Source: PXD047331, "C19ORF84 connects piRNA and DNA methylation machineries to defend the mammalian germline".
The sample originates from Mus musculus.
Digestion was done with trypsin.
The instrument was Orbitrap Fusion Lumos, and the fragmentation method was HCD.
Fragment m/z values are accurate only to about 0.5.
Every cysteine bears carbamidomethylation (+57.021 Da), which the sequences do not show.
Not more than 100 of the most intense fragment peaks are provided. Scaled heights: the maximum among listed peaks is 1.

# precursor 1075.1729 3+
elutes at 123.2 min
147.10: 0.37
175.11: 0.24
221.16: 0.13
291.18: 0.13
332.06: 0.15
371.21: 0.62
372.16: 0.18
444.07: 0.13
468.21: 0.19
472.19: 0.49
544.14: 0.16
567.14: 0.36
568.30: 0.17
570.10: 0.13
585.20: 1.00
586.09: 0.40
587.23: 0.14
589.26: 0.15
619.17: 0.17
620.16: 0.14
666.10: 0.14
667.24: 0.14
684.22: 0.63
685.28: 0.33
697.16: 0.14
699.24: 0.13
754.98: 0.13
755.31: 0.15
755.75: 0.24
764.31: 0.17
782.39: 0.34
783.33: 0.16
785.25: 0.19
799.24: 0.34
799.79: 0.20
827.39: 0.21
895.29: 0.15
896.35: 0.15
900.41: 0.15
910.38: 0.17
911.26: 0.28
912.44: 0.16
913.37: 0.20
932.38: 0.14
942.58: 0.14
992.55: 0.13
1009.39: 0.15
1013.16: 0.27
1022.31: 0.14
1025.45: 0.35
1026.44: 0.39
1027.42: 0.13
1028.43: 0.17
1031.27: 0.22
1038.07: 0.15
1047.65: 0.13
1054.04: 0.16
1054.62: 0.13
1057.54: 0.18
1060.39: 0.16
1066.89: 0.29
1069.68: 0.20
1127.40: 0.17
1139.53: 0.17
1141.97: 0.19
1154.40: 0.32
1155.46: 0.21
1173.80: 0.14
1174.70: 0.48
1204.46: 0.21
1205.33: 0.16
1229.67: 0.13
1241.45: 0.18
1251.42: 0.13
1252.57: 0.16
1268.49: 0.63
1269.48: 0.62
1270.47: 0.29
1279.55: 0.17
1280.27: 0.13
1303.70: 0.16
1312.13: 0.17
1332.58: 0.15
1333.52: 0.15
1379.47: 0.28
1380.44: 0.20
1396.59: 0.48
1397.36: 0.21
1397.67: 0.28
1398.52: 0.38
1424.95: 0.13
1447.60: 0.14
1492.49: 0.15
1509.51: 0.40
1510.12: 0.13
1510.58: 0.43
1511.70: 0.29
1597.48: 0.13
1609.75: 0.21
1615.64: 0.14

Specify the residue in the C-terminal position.
Residue: arginine (R).

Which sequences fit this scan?
ESDPGVVTQDVNTTTAVLQNENEYM(ox)TPVR 0.99

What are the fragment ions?
- b6, 585.20
- b7, 684.22
- y10, 1268.49
- y3, 371.21
- y10 isotope, 1269.48
- y4, 472.19
- y11, 1396.59
- y12, 1509.51
- b6 isotope, 586.09
- b20-18(2+), 1026.44
- y25(2+), 1398.52
- b6-18, 567.14
- y8, 1025.45
- b16-18(2+), 799.24
- y6, 782.39
- b7 isotope, 685.28
- y9, 1154.40
- y7, 911.26
- y1, 175.11
- y9 isotope, 1155.46
- b9, 913.37
- b8, 785.25
- y3 isotope, 372.16
- b12, 1241.45
- b10, 1028.43
- b6-18 isotope, 568.30
- b11, 1127.40
- y5, 619.17
- y6 isotope, 783.33
- y7 isotope, 912.44
- y12(2+), 755.31
- b3, 332.06
- b16, 1615.64
- y10-17, 1251.42